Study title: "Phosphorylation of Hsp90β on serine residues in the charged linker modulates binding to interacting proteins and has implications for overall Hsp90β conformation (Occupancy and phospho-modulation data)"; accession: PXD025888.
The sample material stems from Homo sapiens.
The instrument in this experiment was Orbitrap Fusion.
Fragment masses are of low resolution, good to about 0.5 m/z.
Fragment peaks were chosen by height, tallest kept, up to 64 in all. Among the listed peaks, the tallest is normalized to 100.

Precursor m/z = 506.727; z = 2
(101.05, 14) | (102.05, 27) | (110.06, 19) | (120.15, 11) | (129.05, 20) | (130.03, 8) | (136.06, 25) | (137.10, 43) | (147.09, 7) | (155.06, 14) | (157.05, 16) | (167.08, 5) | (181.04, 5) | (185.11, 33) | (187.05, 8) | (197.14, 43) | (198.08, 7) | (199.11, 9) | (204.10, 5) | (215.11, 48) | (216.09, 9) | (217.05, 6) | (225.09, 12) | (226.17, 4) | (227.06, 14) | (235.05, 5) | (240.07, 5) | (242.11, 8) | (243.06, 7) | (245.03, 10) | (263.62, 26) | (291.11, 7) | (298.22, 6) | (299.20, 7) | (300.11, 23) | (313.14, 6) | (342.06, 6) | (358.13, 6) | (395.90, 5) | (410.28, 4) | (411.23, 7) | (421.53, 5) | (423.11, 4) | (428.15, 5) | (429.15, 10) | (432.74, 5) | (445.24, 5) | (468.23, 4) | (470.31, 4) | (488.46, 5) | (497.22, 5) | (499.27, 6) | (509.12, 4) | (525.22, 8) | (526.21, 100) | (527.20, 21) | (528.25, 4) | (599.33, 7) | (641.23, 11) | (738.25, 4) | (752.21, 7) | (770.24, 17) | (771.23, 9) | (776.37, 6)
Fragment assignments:
102.05: a1
167.08: y1-H2O
185.11: y1
215.11: a2
225.09: b2-H2O
263.62: y4 2+
300.11: y2
411.23: y3-H2O
429.15: y3
526.21: y4
527.20: y4 13C
641.23: y5
752.21: y6-H2O
770.24: y6
771.23: y6 13C
Possible peptides:
* EIEDPEDR(+10.01), firm
Protein match: Calnexin (CANX, P27824)
Organism: Homo sapiens
Precursor neutral mass: 1011.439 Da